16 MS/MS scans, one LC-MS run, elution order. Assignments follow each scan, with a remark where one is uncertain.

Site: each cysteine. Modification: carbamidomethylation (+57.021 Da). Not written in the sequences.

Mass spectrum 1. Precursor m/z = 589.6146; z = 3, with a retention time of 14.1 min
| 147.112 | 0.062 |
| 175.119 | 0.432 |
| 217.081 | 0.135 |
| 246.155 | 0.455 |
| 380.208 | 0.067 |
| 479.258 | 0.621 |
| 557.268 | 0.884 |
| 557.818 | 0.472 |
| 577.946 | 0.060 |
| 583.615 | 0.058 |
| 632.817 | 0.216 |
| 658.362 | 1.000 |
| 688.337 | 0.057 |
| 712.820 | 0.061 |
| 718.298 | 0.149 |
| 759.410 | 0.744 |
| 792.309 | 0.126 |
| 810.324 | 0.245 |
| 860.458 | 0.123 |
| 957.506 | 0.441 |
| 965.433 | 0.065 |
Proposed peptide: none found

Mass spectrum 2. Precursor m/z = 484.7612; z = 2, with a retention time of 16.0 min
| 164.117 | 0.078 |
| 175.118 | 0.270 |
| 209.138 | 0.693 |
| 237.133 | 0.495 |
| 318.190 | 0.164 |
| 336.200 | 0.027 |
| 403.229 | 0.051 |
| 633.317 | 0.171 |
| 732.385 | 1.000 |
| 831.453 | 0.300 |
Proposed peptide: HVVTEIDR
Estimated probability: 95%
Elemental formula: C41H69N13O14 | Precursor error: -0.9 ppm | Matched intensity: 98%
Annotated peaks:
- y1, 175.12
- a2, 209.14
- b2, 237.13
- b3-18, 318.19
- b3, 336.20
- y3, 403.23
- y5, 633.32
- y6, 732.39
- y7, 831.45

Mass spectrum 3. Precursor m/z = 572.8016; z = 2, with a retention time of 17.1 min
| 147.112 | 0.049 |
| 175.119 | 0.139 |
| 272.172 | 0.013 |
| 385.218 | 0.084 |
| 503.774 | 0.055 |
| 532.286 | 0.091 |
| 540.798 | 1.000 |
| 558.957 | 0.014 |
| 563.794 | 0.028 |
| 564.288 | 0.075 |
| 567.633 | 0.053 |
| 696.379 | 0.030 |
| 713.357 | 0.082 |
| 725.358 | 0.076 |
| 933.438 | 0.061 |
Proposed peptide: unknown

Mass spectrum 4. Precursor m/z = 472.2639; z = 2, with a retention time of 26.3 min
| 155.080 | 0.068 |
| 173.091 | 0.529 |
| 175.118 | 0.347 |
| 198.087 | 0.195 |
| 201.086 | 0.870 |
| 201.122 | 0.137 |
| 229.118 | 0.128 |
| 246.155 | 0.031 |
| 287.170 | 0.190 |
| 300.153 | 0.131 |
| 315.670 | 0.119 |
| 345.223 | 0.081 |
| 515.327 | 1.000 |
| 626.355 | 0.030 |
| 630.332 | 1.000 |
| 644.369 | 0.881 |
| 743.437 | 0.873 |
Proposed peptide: AEVEGLVAR
Estimated probability: 95%
Elemental formula: C40H70N12O14 | Precursor error: -0.2 ppm | Matched intensity: 76%
Annotated peaks:
- a2, 173.09
- y1, 175.12
- b2, 201.09
- internal EV-28, 201.12
- internal EV, 229.12
- y2, 246.16
- b3, 300.15
- y3, 345.22
- y5, 515.33
- y6-18, 626.36
- y6, 644.37
- y7, 743.44

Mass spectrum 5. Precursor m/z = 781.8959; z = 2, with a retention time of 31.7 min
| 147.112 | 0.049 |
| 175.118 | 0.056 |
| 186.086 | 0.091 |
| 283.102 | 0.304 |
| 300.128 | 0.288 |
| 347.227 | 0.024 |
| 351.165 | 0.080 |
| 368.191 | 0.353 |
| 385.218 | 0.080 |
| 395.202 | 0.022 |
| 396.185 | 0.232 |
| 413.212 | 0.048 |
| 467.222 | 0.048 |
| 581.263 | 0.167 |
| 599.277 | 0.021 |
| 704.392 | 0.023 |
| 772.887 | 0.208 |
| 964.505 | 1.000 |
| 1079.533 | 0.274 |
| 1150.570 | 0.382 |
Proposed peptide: no reliable match

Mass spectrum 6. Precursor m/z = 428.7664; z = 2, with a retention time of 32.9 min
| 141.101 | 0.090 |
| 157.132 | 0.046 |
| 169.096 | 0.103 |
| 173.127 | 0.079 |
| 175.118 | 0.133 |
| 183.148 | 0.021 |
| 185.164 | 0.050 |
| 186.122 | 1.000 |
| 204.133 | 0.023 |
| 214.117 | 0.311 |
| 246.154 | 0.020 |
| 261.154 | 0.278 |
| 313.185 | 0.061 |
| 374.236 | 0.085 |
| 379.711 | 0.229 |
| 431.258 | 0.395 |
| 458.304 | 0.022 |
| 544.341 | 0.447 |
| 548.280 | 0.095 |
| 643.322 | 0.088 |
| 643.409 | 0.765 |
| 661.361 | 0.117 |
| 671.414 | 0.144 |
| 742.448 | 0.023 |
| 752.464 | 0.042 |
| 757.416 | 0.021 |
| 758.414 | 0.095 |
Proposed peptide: NVVIGLGGK
Estimated probability: 90%
Elemental formula: C38H69N11O11 | Precursor error: +0.5 ppm | Matched intensity: 70%
Annotated peaks:
- a2, 186.12
- y2, 204.13
- b2, 214.12
- y3, 261.15
- b3, 313.19
- y4, 374.24
- y5, 431.26
- y6, 544.34
- y7, 643.41

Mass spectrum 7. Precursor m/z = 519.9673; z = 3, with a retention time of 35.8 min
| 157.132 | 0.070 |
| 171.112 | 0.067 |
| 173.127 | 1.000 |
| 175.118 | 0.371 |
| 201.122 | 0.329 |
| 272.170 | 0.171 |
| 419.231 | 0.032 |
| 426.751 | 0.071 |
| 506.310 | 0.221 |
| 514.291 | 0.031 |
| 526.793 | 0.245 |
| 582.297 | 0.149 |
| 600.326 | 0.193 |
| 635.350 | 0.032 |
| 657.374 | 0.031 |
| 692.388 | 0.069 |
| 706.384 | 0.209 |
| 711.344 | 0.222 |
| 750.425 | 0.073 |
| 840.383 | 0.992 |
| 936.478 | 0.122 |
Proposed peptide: RRPIVTEAEFLAR
Estimated probability: 95%
Elemental formula: C69H116N22O19 | Precursor error: +0.9 ppm | Matched intensity: 33%
Annotated peaks:
- y1, 175.12
- b7(2+), 426.75
- y4, 506.31
- parent-17(3+), 514.29
- b9(2+), 526.79
- b10(2+), 600.33
- y5, 635.35
- b12(2+), 692.39
- y6, 706.38
- y8, 936.48

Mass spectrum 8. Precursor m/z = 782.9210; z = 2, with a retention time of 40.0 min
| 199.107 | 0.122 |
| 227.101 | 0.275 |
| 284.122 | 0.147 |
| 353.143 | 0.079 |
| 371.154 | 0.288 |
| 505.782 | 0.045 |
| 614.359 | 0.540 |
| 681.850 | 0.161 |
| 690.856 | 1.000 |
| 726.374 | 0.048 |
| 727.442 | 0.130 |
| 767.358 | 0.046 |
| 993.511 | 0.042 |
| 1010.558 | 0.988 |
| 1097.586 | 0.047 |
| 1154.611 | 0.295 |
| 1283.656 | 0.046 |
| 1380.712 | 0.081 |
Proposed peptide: unknown

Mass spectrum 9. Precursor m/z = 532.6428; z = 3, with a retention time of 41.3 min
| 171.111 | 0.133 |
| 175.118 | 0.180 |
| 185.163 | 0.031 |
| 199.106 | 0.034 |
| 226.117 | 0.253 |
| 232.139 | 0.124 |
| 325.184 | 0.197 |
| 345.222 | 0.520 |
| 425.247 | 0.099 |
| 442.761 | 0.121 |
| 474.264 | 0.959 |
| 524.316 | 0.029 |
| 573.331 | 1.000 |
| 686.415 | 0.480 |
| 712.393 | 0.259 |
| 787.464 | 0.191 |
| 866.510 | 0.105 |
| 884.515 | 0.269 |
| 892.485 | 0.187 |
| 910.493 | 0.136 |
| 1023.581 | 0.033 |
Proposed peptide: no reliable match

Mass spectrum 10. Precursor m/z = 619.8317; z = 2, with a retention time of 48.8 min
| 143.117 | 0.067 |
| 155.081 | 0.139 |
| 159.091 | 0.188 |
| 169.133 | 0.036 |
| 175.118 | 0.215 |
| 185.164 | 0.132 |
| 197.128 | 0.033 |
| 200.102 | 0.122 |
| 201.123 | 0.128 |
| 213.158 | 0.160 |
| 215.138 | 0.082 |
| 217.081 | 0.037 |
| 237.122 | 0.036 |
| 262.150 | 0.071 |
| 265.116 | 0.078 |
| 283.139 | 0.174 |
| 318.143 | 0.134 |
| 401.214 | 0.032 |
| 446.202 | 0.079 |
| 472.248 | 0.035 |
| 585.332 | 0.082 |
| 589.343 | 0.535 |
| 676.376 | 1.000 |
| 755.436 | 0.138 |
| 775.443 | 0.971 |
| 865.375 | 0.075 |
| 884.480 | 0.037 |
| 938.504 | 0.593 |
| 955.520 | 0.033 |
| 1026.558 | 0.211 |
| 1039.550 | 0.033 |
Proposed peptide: AGATYVSPFLGR
Estimated probability: 50%
Runners-up: AGATYVSPFIGR [50%]
The sequence fits with Ile and with Leu.
Annotated peaks for the first candidate:
- y1, 175.12
- b3, 200.10
- internal TY-28, 237.12
- internal TY, 265.12
- b4-18, 283.14
- b5-18, 446.20
- y5, 589.34
- y6, 676.38
- y7, 775.44
- y8, 938.50
- y9, 1039.55

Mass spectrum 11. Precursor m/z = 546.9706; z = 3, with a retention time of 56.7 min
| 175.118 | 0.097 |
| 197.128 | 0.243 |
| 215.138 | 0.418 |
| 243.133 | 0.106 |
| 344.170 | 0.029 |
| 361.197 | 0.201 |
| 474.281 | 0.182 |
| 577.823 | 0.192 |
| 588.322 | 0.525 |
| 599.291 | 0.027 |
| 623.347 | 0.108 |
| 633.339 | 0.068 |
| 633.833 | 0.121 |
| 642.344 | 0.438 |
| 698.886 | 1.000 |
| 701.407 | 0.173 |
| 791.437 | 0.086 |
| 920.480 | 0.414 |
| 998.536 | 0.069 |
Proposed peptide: no reliable match

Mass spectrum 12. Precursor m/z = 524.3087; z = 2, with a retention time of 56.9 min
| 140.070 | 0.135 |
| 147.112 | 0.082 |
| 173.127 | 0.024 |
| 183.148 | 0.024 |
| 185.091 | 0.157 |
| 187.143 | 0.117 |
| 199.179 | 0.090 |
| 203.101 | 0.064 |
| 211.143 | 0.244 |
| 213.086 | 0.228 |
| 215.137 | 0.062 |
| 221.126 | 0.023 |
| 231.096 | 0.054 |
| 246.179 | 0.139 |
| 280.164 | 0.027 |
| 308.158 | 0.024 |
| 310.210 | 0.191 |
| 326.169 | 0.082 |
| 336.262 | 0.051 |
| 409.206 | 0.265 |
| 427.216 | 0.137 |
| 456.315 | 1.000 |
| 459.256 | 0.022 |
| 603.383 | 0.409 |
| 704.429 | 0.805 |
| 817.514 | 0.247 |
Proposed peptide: ETITFPLVK
Estimated probability: 98%
Elemental formula: C50H82N10O14 | Precursor error: +1.6 ppm | Matched intensity: 83%
Annotated peaks:
- y1, 147.11
- internal PL-28, 183.15
- internal TI-28, 187.14
- a2, 203.10
- internal PL, 211.14
- b2-18, 213.09
- internal TI, 215.14
- b2, 231.10
- y2, 246.18
- internal PLV, 310.21
- b3-18, 326.17
- b4-18, 427.22
- y4, 456.32
- internal ITFP, 459.26
- y5, 603.38
- y6, 704.43
- y7, 817.51

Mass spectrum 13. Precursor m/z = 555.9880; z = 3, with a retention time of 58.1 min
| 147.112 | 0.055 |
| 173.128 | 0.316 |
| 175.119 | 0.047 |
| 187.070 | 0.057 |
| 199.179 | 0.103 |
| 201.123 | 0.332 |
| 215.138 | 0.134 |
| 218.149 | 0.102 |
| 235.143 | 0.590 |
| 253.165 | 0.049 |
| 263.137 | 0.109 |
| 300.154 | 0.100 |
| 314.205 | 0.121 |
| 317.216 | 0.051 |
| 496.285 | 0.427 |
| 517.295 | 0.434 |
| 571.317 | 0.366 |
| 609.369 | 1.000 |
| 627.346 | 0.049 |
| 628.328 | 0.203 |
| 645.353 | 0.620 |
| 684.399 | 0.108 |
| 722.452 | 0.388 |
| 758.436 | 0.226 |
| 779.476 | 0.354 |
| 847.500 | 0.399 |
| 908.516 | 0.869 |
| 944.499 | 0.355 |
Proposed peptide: no reliable match

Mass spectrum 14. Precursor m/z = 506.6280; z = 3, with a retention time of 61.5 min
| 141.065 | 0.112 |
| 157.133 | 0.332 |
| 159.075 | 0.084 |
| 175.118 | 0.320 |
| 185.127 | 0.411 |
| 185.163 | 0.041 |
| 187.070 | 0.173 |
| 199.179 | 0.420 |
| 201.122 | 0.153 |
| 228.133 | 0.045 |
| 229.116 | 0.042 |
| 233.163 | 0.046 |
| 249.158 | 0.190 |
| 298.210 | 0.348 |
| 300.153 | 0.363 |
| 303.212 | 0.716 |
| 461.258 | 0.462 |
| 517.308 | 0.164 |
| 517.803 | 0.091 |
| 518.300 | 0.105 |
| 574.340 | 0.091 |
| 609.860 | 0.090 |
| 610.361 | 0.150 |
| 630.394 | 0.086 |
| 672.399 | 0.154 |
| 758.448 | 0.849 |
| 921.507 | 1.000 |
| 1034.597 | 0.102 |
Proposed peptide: no peptide assigned

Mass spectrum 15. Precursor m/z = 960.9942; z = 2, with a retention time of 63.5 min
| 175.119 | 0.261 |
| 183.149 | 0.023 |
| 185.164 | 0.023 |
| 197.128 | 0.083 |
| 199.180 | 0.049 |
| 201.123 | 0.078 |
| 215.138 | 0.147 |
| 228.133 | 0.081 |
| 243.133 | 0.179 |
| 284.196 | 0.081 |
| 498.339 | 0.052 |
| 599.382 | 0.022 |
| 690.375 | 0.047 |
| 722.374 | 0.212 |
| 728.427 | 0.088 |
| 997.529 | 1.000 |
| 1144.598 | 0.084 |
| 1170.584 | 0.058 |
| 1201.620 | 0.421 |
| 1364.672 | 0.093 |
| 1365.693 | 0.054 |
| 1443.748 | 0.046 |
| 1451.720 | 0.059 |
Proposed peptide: unidentified

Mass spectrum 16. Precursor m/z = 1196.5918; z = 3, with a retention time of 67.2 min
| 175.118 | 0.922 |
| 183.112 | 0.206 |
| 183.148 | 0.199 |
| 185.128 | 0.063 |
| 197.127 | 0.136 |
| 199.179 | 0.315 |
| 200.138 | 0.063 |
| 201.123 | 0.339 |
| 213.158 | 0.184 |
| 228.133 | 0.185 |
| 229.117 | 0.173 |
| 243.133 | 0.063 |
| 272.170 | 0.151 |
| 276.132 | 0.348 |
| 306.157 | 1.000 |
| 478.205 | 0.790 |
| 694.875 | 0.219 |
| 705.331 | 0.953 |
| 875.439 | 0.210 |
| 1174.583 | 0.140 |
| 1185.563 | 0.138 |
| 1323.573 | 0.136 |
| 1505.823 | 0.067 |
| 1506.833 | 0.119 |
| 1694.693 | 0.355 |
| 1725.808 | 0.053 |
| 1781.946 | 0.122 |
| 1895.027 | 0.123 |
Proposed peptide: no reliable match

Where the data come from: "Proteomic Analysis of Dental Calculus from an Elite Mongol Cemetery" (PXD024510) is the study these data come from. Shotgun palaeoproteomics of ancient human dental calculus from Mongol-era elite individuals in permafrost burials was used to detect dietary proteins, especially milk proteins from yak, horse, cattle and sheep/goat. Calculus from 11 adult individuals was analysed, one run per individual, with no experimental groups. Conditions of this sample: organism: Homo sapiens; material: dental calculus (archaeological); extract: SP3 protein extraction, trypsin digest. The proteins underwent trypsin digestion.